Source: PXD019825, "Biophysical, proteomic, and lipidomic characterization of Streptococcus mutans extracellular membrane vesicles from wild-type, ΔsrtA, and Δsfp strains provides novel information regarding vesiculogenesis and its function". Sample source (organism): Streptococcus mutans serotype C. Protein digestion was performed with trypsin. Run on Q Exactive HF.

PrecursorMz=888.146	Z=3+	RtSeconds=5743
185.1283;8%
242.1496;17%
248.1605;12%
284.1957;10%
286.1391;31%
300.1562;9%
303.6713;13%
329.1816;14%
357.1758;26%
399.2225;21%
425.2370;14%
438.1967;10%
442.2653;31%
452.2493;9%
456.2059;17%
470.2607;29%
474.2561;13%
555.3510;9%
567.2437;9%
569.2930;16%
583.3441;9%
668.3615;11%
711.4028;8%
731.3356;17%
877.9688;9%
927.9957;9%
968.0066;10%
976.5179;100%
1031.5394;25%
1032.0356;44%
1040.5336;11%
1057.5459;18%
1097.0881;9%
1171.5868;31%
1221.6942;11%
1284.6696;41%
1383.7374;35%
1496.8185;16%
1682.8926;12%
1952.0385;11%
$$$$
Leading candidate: LAN(+0.98)GLLQPTAGEIVINGLRPC(+57.02)PETK
Conf.: 0.99
PTMs: deamidation on N3 and carbamidomethylation on C21
Calculated monoisotopic mass: 2661.4160 Da
Share of listed intensity explained: 88%
Protein's organism: Streptococcus mutans
Measured neutral mass: 2661.416 Da
Residues whose order the peaks leave open: L1-A2, T9-A10, G11-E12, G17-R19, P20-C21, P22-E23, T24-K25
Peaks accounted for:
b2+ 185.1283
internal LQ 242.1496
y2+ 248.1605
internal GLL 284.1957
internal N(+0.98)GL 286.1391
b3+ 300.1562
a4+ 329.1816
b4+ 357.1758
internal N(+0.98)GLL 399.2225
a5+ 442.2653
b5-H2O+ 452.2493
internal PTAGE 456.2059
b5+ 470.2607
y4+ 474.2561
a6+ 555.3510
internal PTAGEI 569.2930
b6+ 583.3441
b7+ 711.4028
y6+ 731.3356
y17++ 927.9957
y18-NH3++ 968.0066
y18++ 976.5179
y19-H2O++ 1031.5394
y19-NH3++ 1032.0356
y9+ 1057.5459
y20++ 1097.0881
y10+ 1171.5868
y11+ 1284.6696
y12+ 1383.7374
y13+ 1496.8185
y15+ 1682.8926
y18+ 1952.0385